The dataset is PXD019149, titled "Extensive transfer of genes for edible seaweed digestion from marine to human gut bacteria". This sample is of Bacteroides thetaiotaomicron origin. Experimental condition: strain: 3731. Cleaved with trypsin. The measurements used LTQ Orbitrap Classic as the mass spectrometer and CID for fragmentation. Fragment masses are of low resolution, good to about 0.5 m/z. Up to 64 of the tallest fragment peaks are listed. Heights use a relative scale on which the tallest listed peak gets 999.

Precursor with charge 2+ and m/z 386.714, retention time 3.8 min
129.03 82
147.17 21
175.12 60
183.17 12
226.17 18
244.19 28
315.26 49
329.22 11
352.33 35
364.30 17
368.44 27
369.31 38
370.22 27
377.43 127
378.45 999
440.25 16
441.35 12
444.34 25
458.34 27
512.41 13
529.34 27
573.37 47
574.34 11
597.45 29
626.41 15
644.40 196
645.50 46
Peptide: KAEEAPK
Probability correct: 0.99
Could also be: none close
Chemical formula: C33H57N9O12 | Monoisotopic mass: 771.4127 Da | Share of listed intensity explained: 36%
Interpreted peaks: 129.03 [y1-H2O] | 147.17 [y1] | 183.17 [b2-NH3] | 244.19 [y2] | 315.26 [y3] | 329.22 [b3] | 377.43 [p-H2O++] | 440.25 [b4-H2O] | 444.34 [y4] | 458.34 [b4] | 529.34 [b5] | 573.37 [y5] | 574.34 [y5 iso1] | 644.40 [y6] | 645.50 [y6 iso1]